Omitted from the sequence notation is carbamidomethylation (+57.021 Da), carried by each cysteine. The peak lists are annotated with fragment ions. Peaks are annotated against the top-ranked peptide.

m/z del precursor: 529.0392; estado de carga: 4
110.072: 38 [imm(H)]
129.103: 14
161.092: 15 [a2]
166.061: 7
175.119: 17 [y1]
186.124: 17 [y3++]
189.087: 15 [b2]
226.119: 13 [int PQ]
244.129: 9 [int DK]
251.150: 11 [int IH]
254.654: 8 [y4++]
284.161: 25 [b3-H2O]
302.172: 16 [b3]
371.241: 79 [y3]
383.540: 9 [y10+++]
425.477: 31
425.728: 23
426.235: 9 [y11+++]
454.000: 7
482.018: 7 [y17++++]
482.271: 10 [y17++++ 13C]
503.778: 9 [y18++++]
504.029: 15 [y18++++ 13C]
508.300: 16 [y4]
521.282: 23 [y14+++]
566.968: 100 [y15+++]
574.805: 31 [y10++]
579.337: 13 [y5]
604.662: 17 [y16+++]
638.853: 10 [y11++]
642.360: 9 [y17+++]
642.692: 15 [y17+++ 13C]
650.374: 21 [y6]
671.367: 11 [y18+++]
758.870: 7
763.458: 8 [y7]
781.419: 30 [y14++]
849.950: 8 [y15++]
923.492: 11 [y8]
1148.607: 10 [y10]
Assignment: TSIIHGIDKPQCLAAHPVR
Reliability: near certain
Formula: C92H153N29O26S
Share of listed intensity explained: 88%
Protein: Low-density lipoprotein receptor-related protein 1B (LRP1B, Q9NZR2)
Residues: 1686-1704
Stretches of unproven order: G6-D8, P10-Q11, P17-V18

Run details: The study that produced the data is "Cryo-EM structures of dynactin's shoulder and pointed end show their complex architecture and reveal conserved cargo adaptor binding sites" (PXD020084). The sample was taken from Homo sapiens. The sample: run type: fraction series; material: purified dynactin complex from brain; treatment: BS3 crosslinking; dose: 1.5 mM BS3; time: 2 hours crosslinking at 4 °C; extract: strong cation exchange crosslink enrichment; fraction: SCX fractions 22-23. Protein cleavage by trypsin. Instrument used: Orbitrap Fusion Lumos.